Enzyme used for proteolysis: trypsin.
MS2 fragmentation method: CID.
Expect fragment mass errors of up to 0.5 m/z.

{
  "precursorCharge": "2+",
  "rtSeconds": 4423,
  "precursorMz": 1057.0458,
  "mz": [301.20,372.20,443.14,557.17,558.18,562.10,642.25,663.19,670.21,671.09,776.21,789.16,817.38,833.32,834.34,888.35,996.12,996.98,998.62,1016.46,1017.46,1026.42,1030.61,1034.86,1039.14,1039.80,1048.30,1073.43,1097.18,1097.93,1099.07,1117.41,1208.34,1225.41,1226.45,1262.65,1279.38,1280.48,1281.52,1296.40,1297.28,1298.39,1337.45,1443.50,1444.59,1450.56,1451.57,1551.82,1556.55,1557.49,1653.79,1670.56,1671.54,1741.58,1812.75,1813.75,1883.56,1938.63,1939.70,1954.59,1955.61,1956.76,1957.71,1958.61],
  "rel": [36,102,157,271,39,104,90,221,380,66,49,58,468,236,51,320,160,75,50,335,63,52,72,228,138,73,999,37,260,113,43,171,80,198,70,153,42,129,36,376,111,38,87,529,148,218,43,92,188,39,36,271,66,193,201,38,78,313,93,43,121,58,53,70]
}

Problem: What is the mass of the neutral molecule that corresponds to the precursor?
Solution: Neutral mass: 2112.077 Da; formula: (m/z − 1.00728) × 2.

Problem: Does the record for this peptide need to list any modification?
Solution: Modified: yes (a TMT 6/10/11-plex tag on the N-terminus).

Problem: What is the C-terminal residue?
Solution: R, that is, arginine.

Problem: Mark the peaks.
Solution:
  562.10 y(5)
  663.19 y(6)
  776.21 y(7)
  833.32 y(8)
  996.12 y(9)
  1097.18 y(10)
  1225.41 y(11)
  1296.40 y(12)
  1443.50 y(13)
  1556.55 y(14)
  1670.56 y(15)
  1741.58 y(16)
  1812.75 y(17)
  301.20 b(1)
  372.20 b(2)
  443.14 b(3)
  557.17 b(4)
  670.21 b(5)
  817.38 b(6)
  888.35 b(7)
  1016.46 b(8)
  1117.41 b(9)
  1280.48 b(10)
  1337.45 b(11)
  1450.56 b(12)
  1551.82 b(13)
  1938.63 b(17)
  1208.34 y(11)-NH3
  1279.38 y(12)-NH3
  642.25 a(5)
  789.16 a(6)
  1048.30 parent-H2O++
  558.18 b(4) isotope
  671.09 b(5) isotope
  834.34 y(8) isotope
  996.98 y(9) isotope
  1017.46 b(8) isotope
  1226.45 y(11) isotope
  1281.52 b(10) isotope
  1297.28 y(12) isotope
  1444.59 y(13) isotope
  1451.57 b(12) isotope
  1557.49 y(14) isotope
  1671.54 y(15) isotope
  1813.75 y(17) isotope
  1939.70 b(17) isotope

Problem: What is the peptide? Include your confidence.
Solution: {"[TMT6plex]-AAANLFAQTYGLTGSQDR": "99%"}